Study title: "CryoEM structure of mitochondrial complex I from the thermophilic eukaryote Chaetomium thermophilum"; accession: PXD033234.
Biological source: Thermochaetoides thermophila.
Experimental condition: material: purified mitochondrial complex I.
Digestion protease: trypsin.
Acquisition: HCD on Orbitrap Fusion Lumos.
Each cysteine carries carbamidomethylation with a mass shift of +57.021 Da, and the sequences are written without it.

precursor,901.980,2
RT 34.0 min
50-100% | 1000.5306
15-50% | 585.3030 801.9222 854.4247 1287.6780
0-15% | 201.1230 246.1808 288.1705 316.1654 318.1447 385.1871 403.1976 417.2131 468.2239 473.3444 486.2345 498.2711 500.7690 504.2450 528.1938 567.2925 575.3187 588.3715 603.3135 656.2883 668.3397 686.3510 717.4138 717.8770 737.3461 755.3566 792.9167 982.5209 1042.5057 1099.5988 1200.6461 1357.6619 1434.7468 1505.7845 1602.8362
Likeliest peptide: TVPAFSTVPGEEDKVVK
ID confidence: 0.99
Lower-ranked matches: none
Modified residues: none
Matched intensity: 79%
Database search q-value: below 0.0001
Protein match: Dihydrolipoamide acetyltransferase component of pyruvate dehydrogenase complex (CTHT_0009610, G0S0D3)
Residues: 454-470
Precursor neutral mass: 1801.945 Da
Order taken from the database: T1-V2, P9-E11, K14-V15, V16-K17
Fragment ions: y9 at 1000.53, y15(2+) at 801.92, y12 at 1287.68, b6-H2O at 585.30, int(PAF) at 316.17, y10 at 1099.60, int(PGEEDK) at 656.29, y11 at 1200.65, y13 at 1434.75, y15 at 1602.84, int(PAFS) at 403.20, b6 at 603.31, y4 at 473.34, int(PAFST) at 504.25, b2 at 201.12, int(PGEED) at 528.19, y9-H2O at 982.52, y14 at 1505.78, a6 at 575.32, b7-H2O at 686.35, y2 at 246.18, b5-H2O at 498.27, y13(2+) at 717.88, y15-H2O(2+) at 792.92, y6 at 717.41, y5 at 588.37, y9(2+) at 500.77